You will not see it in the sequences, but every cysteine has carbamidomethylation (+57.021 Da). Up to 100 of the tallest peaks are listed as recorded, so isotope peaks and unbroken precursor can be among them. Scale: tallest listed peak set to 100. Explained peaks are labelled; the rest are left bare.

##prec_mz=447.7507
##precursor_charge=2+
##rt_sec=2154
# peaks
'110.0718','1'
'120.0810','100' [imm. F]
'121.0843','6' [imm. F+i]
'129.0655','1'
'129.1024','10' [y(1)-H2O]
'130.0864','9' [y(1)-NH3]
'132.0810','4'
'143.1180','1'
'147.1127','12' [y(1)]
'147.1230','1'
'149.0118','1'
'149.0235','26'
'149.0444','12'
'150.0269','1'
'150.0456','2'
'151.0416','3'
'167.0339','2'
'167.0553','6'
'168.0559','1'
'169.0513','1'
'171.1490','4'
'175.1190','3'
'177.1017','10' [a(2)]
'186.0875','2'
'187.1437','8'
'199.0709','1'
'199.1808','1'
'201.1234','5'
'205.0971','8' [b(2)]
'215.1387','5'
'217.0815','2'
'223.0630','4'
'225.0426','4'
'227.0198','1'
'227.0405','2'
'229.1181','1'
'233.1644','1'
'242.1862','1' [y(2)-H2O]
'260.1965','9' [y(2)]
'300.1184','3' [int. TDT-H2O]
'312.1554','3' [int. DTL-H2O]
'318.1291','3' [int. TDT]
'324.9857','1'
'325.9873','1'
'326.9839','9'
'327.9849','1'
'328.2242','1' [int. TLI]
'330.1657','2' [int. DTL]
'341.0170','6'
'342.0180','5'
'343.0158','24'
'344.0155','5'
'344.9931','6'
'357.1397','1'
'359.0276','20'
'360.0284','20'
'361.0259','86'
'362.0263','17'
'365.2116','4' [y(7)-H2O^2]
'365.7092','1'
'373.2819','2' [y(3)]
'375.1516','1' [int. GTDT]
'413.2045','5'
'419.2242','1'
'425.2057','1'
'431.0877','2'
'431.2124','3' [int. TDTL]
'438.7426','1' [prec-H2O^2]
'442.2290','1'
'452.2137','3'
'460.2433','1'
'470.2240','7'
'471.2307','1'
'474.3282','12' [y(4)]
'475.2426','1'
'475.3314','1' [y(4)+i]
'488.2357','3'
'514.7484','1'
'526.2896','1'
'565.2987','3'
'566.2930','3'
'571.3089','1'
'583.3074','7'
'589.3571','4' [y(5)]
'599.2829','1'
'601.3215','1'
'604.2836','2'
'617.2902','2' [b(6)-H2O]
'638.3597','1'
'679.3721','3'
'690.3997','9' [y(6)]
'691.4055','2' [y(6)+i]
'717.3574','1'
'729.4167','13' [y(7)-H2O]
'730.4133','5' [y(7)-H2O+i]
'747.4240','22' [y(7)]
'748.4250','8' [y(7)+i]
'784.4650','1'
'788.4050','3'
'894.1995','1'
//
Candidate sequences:
  FGTDTLIK (0.99)
Molecular formula: C41H67N9O13
Calculated monoisotopic mass: 893.4858 Da
Precursor mass error: +1.1 ppm
Explained intensity: 42%
Backbone bonds with an ion: 7 of 7
Protein match: Partitioning defective 6 homolog beta (PARD6B, Q9BYG5)
Residues: 104-111

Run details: Taxonomy: Homo sapiens. Fragmentation type: HCD.